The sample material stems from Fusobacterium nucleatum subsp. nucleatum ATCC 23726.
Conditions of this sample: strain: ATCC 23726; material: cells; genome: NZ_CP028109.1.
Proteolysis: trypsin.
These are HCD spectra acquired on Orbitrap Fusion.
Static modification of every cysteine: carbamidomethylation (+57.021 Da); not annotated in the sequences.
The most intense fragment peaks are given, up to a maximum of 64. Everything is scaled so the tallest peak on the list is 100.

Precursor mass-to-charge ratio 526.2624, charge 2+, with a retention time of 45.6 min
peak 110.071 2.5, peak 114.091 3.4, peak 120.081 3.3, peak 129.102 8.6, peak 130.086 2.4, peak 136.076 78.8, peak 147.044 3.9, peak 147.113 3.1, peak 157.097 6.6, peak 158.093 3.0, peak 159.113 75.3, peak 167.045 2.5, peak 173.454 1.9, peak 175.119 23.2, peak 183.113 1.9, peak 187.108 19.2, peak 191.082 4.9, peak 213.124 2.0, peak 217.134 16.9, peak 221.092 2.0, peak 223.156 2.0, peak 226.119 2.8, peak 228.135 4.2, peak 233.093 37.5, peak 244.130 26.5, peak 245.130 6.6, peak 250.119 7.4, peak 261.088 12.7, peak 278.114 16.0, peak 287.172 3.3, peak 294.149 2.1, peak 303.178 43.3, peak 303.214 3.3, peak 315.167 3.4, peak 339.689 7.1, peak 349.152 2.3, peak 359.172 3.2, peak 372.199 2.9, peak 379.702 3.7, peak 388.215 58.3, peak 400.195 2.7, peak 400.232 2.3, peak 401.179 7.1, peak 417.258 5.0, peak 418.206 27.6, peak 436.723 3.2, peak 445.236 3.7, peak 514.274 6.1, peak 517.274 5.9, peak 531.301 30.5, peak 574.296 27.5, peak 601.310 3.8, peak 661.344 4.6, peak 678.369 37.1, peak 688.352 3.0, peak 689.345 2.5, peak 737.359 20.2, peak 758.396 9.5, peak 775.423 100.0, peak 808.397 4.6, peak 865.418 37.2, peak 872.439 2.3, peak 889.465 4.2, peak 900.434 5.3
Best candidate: SVGAYGVN[Deamidated]GAR
Probability: 0.99
Modified residues: deamidation on N8
Elemental formula: C44H70N14O16
Monoisotopic mass: 1050.5094 Da
Mass error: +0.8 ppm
Explained intensity: 50%
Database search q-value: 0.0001
From protein: Autotransporter beta-domain protein (HMPREF0397_1159, D5RD74)
Protein positions: 1309-1319
Species: Fusobacterium nucleatum
Peaks accounted for: 129.102 int. VG-CO | 136.076 imm. Y | 157.097 int. VG | 158.093 y1-NH3 | 159.113 a2 | 175.119 y1 | 187.108 b2 | 221.092 int. YG | 226.119 b3-H2O | 228.135 int. VGA | 244.130 b3 | 287.172 a4 | 303.178 y3 | 315.167 b4 | 349.152 int. GAYG | 400.195 y4-H2O | 401.179 y4-NH3 | 418.206 y4 | 517.274 y5 | 574.296 y6 | 737.359 y7 | 808.397 y8 | 865.418 y9